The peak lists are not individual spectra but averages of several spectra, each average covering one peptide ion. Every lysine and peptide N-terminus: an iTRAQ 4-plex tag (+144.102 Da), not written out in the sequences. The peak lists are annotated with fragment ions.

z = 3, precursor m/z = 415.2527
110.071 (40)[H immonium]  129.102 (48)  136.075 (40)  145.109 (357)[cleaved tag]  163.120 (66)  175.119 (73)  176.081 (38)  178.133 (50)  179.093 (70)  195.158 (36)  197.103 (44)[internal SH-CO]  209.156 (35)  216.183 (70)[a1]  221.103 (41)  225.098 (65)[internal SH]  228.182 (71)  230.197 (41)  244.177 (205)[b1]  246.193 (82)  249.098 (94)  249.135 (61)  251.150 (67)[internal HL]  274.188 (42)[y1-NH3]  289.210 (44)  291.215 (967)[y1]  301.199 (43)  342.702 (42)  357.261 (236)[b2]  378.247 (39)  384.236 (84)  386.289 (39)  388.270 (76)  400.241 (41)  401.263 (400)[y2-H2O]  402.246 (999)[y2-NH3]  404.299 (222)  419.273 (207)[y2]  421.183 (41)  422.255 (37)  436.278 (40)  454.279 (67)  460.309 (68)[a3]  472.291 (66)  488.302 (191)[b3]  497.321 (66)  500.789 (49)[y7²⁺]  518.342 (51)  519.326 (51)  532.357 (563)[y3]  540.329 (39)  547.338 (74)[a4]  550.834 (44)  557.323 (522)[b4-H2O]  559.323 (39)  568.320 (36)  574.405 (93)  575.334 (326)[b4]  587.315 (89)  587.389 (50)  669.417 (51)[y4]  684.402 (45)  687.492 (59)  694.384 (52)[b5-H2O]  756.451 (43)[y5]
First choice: VIMSHLQK
Estimated confidence: 0.99
Alternatives: n/a
Mods: only the fixed ones; Formula: C50[13C]6H98N14[15N]2O13S; Calculated mass: 1242.7362 Da; Explained intensity: 70%; Bonds covered: 7 of 7; Order not fixed by the main ion series: none

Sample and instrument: The sample comes from Plasmodium falciparum. How were the ions fragmented? By HCD.